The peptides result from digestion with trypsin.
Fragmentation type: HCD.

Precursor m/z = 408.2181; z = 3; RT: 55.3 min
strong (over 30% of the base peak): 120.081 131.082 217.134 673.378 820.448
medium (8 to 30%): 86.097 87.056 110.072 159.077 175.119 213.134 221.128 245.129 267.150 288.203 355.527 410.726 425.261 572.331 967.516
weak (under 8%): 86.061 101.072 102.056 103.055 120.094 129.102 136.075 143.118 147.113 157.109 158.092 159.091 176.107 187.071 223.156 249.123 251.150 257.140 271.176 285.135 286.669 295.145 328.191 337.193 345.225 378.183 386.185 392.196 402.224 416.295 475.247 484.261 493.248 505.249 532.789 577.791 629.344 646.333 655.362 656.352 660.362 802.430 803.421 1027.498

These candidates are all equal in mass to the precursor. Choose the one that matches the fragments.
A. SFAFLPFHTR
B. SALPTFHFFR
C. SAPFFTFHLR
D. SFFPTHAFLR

Answer: C

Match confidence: very strong, 99%
Peaks accounted for: imm L/I at 86.097; imm H at 110.072; imm F at 120.081; a2 at 131.082; y1-H2O at 157.109; y1-NH3 at 158.092; b2 at 159.077; y1 at 175.119; y3(2+) at 213.134; int PF-CO at 217.134; int FT-CO at 221.128; int HL-CO at 223.156; int PF at 245.129; int FT at 249.123; int HL at 251.150; int FH-CO at 257.140; int FF-CO at 267.150; y2-NH3 at 271.176; int FH at 285.135; y4(2+) at 286.669; y2 at 288.203; int FF at 295.145; y5-H2O(2+) at 328.191; y5(2+) at 337.193; y8(3+) at 355.527; int TFH at 386.185; int PFF at 392.196; y6(2+) at 410.726; y3 at 425.261; y7(2+) at 484.261; int PFFT at 493.248; y8(2+) at 532.789; y4 at 572.331; y5-H2O at 655.362; y5-NH3 at 656.352; y5 at 673.378; y6-H2O at 802.430; y6-NH3 at 803.421; y6 at 820.448; y7 at 967.516